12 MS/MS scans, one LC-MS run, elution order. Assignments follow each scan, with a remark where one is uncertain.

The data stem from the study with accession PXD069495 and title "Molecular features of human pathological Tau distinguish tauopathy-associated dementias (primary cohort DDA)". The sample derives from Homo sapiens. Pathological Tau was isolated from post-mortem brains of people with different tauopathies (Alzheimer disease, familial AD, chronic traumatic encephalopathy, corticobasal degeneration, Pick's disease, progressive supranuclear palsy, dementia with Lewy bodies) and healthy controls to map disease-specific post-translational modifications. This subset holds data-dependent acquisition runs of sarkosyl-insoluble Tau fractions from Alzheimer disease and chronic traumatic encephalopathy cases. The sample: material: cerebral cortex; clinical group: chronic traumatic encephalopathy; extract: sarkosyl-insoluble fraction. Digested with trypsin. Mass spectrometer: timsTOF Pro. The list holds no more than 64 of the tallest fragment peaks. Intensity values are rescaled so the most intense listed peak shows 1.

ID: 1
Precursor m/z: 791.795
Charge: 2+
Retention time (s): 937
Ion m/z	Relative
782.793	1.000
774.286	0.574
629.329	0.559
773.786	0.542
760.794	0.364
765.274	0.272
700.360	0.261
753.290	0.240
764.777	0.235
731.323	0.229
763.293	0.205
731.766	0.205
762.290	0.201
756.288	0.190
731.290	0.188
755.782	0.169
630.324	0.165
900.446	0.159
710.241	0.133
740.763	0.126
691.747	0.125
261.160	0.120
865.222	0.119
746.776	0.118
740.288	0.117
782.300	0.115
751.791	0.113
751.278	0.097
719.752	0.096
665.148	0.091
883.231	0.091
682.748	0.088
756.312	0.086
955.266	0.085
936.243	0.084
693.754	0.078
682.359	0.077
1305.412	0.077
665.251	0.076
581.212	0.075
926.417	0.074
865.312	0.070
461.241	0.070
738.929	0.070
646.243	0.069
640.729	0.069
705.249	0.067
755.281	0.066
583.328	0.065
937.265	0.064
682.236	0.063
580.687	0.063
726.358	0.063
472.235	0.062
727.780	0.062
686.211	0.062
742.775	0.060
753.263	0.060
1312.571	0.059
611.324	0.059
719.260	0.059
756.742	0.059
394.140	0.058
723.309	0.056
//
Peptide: EAGEGGEAEAPAAEGGK with an iron(III) ion in place of three protons (+52.911 Da); the site is not settled, 40%
Assigned peaks: 261.16 = y3; 461.24 = y5; 629.33 = y7; 700.36 = y8; 900.45 = y10; 883.23 = b9; 611.32 = y7-H2O; 682.36 = y8-H2O; 1312.57 = y15-NH3; 665.15 = b7-H2O; 865.22 = b9-H2O; 936.24 = b10-H2O; 782.79 = precursor-H2O++

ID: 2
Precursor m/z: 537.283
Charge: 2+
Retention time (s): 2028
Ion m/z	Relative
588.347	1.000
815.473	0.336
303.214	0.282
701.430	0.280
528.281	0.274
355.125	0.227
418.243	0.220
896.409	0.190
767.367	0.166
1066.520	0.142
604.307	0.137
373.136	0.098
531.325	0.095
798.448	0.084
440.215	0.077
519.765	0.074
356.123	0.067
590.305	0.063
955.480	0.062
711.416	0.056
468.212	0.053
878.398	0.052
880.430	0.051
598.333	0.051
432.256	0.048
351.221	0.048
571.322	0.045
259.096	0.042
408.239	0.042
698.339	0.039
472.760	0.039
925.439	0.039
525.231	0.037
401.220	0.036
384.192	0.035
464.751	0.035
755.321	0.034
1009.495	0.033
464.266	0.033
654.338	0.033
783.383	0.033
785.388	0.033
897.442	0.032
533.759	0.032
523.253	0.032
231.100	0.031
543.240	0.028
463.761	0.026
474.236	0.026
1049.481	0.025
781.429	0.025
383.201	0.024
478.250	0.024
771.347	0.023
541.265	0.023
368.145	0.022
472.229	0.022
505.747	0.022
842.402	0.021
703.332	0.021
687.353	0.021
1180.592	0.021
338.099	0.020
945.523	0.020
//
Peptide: EENLGIDKR, 99%
Assigned peaks: 303.21 = y2; 418.24 = y3; 531.33 = y4; 588.35 = y5; 701.43 = y6; 351.22 = y6++; 815.47 = y7; 408.24 = y7++; 472.76 = y8++; 259.10 = b2; 373.14 = b3; 543.24 = b5; 771.35 = b7; 401.22 = y3-NH3; 571.32 = y5-NH3; 798.45 = y7-NH3; 463.76 = y8-H2O++; 355.13 = b3-H2O; 468.21 = b4-H2O; 525.23 = b5-H2O; 231.10 = a2; 528.28 = precursor-H2O++

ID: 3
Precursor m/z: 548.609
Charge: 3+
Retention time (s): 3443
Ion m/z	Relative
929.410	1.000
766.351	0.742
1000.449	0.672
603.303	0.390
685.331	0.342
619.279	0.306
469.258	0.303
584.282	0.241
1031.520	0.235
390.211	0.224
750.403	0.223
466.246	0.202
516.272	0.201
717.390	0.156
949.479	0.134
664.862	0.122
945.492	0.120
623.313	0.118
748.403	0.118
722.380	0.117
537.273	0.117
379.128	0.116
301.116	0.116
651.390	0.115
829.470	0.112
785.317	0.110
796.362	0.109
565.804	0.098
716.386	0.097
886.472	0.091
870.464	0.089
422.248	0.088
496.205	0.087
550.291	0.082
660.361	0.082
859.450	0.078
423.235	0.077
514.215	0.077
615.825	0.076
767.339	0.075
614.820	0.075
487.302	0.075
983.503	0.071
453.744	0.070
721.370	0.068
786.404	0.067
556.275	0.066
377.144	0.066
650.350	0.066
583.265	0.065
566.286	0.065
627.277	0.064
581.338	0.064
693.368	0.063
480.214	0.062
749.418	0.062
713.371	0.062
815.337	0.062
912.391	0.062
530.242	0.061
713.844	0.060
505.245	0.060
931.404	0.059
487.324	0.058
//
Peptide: VEST(-h2o)DVSDLLHQYR, 40% or VES(-h2o)TDVSDLLHQYR, 25% or VE(-h2o)STDVSDLLHQYR, 20%
Assigned peaks (first sequence): 466.25 = y3; 603.30 = y4; 716.39 = y5; 829.47 = y6; 1031.52 = y8; 516.27 = y8++; 565.80 = y9++; 623.31 = y10++; 514.22 = b5; 815.34 = b8; 496.21 = b5-H2O

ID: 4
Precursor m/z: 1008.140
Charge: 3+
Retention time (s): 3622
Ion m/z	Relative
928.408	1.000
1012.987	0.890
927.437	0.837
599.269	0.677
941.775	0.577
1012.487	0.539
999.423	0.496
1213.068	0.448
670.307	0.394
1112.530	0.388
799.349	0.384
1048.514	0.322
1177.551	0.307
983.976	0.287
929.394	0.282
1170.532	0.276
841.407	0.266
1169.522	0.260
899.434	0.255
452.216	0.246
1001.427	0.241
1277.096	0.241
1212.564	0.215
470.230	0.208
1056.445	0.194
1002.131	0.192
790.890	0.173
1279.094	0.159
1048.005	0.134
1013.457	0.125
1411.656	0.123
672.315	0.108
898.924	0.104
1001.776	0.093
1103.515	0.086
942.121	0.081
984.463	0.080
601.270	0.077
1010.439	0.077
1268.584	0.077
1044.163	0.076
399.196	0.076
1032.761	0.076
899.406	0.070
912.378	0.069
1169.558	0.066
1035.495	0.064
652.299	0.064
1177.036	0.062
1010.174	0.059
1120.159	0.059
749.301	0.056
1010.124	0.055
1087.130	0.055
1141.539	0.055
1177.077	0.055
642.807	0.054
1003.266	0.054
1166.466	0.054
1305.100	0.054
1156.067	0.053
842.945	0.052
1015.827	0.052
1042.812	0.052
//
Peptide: IPEGTTAEEAGIGDTPSLEDEAAGHVTQAR, 90%
Assigned peaks: 790.89 = y15++; 841.41 = y16++; 898.92 = y17++; 927.44 = y18++; 983.98 = y19++; 1012.49 = y20++; 1048.01 = y21++; 1112.53 = y22++; 1177.04 = y23++; 1212.56 = y24++; 928.41 = b9; 1169.56 = b12; 1103.52 = y22-H2O++; 1305.10 = y26-NH3++; 1002.13 = precursor-H2O+++; 1012.99 = y20++ iso1; 1048.51 = y21++ iso1; 1213.07 = y24++ iso1

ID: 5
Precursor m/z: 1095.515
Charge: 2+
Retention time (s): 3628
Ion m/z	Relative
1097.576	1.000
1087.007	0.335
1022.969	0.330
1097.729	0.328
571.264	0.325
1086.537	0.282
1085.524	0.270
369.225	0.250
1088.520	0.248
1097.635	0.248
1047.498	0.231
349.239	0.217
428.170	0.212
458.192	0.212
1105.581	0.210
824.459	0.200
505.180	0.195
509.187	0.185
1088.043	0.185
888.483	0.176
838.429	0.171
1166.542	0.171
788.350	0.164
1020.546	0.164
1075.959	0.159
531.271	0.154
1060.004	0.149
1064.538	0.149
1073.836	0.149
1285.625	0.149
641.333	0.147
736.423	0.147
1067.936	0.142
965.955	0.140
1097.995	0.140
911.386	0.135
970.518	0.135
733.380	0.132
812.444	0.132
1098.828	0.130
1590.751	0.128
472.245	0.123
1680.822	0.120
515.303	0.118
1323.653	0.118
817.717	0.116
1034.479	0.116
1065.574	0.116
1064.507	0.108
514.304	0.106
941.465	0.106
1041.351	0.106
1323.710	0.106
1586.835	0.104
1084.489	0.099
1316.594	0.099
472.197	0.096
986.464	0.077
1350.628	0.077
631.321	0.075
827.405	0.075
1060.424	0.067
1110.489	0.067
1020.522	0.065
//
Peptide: PSTGEVIC(pam)QVAEGDKEDVDK, 75%
Assigned peaks: 733.38 = y6; 1034.48 = y9; 472.20 = b5; 571.26 = b6; 986.46 = b9; 1085.52 = b10; 1285.63 = b12; 1087.01 = precursor-NH3++; 1086.54 = b10 iso1

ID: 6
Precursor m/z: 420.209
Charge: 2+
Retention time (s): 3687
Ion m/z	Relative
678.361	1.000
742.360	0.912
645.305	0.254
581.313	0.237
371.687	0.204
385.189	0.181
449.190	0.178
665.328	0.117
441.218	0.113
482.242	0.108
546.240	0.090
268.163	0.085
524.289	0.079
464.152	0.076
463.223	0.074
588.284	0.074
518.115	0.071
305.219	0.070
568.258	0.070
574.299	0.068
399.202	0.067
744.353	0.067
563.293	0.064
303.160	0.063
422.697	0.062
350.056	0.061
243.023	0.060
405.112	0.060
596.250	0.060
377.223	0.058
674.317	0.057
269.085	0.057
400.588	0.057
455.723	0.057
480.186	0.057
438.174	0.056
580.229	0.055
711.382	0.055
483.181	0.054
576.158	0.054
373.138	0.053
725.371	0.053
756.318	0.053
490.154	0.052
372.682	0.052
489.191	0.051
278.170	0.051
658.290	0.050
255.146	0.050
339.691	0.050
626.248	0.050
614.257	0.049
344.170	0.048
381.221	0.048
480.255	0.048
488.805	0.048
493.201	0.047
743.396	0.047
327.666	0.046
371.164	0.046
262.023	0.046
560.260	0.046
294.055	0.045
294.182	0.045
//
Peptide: PPGFM(ox)FK, 99%
Assigned peaks: 294.18 = y2; 441.22 = y3; 588.28 = y4; 645.31 = y5; 742.36 = y6; 371.69 = y6++; 399.20 = b4; 546.24 = b5; 524.29 = y4-CH4SO; 581.31 = y5-CH4SO; 678.36 = y6-CH4SO; 482.24 = b5-CH4SO

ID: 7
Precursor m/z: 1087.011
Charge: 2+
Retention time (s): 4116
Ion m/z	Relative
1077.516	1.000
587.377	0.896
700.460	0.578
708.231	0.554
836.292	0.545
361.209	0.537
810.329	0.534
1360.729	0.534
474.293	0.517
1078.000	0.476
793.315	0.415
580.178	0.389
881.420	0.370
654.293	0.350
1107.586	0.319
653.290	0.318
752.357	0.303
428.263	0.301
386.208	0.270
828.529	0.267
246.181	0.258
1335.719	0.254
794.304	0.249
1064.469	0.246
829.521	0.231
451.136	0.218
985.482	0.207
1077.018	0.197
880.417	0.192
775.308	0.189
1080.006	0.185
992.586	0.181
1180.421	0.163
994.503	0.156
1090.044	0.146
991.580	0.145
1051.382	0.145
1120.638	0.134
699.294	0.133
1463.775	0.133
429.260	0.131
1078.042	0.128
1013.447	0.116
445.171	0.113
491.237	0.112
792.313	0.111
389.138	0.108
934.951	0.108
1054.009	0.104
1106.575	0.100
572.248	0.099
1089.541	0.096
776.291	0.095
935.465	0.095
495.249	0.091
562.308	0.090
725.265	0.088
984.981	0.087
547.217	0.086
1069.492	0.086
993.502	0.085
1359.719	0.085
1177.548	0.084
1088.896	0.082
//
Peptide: C(pam)EM(ox)EQQSQEYQILLDVK picked at isotope +2, 99%
Assigned peaks: 246.18 = y2; 361.21 = y3; 474.29 = y4; 587.38 = y5; 700.46 = y6; 828.53 = y7; 991.58 = y8; 1120.64 = y9; 1335.72 = y11; 1463.78 = y12; 451.14 = b3; 580.18 = b4; 708.23 = b5; 836.29 = b6; 1051.38 = b8; 1180.42 = b9; 1054.01 = precursor-CH4SO++; 992.59 = y8 iso1

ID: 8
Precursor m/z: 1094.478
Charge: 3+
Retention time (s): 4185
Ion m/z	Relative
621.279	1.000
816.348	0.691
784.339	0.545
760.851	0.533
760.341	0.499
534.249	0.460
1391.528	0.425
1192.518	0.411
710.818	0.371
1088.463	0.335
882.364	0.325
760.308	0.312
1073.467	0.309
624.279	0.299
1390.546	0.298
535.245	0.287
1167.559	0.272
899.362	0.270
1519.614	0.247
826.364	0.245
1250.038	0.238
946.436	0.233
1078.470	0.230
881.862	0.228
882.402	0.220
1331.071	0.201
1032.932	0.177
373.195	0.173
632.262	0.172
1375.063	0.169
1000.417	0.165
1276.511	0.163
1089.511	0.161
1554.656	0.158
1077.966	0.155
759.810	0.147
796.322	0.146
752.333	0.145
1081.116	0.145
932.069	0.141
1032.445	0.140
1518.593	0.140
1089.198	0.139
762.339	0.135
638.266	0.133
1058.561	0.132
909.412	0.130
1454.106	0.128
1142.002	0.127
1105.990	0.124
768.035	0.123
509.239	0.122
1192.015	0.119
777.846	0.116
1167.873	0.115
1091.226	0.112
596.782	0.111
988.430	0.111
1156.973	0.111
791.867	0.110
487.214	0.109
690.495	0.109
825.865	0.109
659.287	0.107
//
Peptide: VSQGHN(deam)GDLYFSNVMLQDM(ox)QTDYSC(pam)NAR, 95%
Assigned peaks: 534.25 = y4; 621.28 = y5; 784.34 = y6; 899.36 = y7; 1000.42 = y8; 638.27 = y10++; 1390.55 = y11; 1518.59 = y12; 759.81 = y12++; 816.35 = y13++; 881.86 = y14++; 988.43 = y16++; 509.24 = b5; 624.28 = b6; 796.32 = b8; 909.41 = b9; 710.82 = b13++; 760.34 = b14++; 825.87 = b15++; 882.40 = b16++; 946.44 = b17++; 1192.02 = b21++; 1331.07 = b23++; 1088.46 = precursor-H2O+++; 882.36 = y14++ iso1

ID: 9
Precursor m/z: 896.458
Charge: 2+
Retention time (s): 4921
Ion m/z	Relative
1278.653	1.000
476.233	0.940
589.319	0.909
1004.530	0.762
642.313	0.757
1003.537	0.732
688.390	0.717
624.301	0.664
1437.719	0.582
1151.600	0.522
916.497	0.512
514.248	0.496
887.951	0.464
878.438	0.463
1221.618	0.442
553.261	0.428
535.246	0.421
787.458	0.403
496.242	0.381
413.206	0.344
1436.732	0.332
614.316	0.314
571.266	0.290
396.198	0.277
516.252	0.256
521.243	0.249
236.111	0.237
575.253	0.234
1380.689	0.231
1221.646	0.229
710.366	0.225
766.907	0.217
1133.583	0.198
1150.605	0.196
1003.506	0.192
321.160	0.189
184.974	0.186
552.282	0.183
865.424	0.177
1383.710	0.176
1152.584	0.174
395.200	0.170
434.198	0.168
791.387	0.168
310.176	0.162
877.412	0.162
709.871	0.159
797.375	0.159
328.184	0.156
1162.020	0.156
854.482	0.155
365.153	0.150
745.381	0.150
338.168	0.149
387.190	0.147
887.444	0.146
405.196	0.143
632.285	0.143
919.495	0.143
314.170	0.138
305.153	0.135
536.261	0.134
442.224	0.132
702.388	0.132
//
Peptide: (fo)-DVLGTGAFSEVILAEDK, 80%
Assigned peaks: 688.39 = y6; 787.46 = y7; 916.50 = y8; 1003.54 = y9; 1150.61 = y10; 1221.65 = y11; 1278.65 = y12; 1436.73 = y14; 413.21 = b4; 514.25 = b5; 571.27 = b6; 642.31 = b7; 1133.58 = y10-NH3; 709.87 = y14-H2O++; 710.37 = y14-NH3++; 766.91 = y15-NH3++; 338.17 = b3-H2O; 395.20 = b4-H2O; 496.24 = b5-H2O; 553.26 = b6-H2O; 624.30 = b7-H2O; 1383.71 = b14-H2O; 328.18 = a3; 614.32 = a7; 887.44 = precursor-H2O++; 887.95 = precursor-NH3++; 314.17 = internal LAE

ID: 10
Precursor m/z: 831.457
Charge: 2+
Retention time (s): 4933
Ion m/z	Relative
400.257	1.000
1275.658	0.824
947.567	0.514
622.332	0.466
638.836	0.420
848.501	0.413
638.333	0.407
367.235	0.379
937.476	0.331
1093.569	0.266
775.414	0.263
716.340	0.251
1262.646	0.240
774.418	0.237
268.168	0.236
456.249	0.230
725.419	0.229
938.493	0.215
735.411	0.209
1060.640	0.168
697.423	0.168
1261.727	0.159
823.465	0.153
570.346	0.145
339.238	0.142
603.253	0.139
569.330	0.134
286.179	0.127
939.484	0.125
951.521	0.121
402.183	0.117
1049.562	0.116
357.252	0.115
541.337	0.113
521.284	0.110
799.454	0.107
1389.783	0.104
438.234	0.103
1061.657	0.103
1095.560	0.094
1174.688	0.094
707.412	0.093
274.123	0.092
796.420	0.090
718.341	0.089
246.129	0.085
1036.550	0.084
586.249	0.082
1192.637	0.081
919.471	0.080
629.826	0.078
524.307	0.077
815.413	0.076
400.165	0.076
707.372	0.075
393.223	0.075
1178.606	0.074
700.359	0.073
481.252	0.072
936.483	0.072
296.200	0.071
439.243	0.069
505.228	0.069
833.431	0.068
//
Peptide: LGLGDLGVYGM(ox)GIPVGK, 90%
Assigned peaks: 400.26 = y4; 774.42 = y8; 937.48 = y9; 1036.55 = y10; 1093.57 = y11; 456.25 = b5; 569.33 = b6; 725.42 = b8; 1262.65 = b13; 286.18 = y3-NH3; 438.23 = b5-H2O; 707.41 = b8-H2O; 541.34 = a6; 697.42 = a8; 799.45 = precursor-CH4SO++; 367.24 = internal GIPV

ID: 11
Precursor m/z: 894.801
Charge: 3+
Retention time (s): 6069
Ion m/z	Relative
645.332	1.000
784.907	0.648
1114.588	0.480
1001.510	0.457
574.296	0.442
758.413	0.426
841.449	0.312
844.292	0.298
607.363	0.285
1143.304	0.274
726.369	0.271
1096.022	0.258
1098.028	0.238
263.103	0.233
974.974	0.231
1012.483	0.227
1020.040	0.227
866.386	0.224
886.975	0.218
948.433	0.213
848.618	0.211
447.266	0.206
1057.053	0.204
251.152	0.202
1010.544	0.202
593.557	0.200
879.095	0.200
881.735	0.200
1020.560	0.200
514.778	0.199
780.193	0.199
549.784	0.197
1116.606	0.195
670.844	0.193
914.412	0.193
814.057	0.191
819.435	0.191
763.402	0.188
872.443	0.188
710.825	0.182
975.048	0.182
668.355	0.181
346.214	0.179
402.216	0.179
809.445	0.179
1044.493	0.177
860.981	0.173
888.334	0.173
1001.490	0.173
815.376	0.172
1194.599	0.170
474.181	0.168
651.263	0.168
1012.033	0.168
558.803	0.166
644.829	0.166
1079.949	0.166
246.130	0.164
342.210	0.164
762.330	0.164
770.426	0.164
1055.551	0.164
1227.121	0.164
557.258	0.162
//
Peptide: SHIGLVYSQQINEVLDQLANLN(deam)GR, 75% or SHIGLVYSQQINEVLDQLAN(deam)LNGR, 10%
Assigned peaks (first sequence): 574.30 = y5; 645.33 = y6; 758.41 = y7; 1001.51 = y9; 1114.59 = y10; 607.36 = b6; 770.43 = b7; 670.84 = b12++; 784.91 = b14++; 841.45 = b15++; 557.26 = y5-NH3; 726.37 = b13-H2O++; 1010.54 = b18-H2O++

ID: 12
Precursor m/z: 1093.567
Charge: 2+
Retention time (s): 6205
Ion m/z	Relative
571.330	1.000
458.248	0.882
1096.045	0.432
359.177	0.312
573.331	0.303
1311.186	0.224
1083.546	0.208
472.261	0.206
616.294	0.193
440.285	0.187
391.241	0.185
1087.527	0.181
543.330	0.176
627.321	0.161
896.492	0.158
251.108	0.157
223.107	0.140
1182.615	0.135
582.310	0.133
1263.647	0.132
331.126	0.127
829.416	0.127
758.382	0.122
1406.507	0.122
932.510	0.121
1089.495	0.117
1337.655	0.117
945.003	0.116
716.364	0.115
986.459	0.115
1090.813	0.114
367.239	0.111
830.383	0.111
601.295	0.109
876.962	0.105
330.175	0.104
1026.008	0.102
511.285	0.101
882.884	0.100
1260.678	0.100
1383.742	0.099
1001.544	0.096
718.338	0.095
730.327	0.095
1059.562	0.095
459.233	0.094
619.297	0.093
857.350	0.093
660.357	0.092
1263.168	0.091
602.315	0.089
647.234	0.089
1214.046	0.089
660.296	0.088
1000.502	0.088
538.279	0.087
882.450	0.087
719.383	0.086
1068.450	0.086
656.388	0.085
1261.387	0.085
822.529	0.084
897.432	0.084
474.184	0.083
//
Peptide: NIMVIPDLYLNAGGVTVSYF, 90%
Assigned peaks: 616.29 = y5; 829.42 = y8; 359.18 = b3; 458.25 = b4; 571.33 = b5; 896.49 = b8; 1059.56 = b9; 882.45 = y9-H2O; 716.36 = internal PDLYLN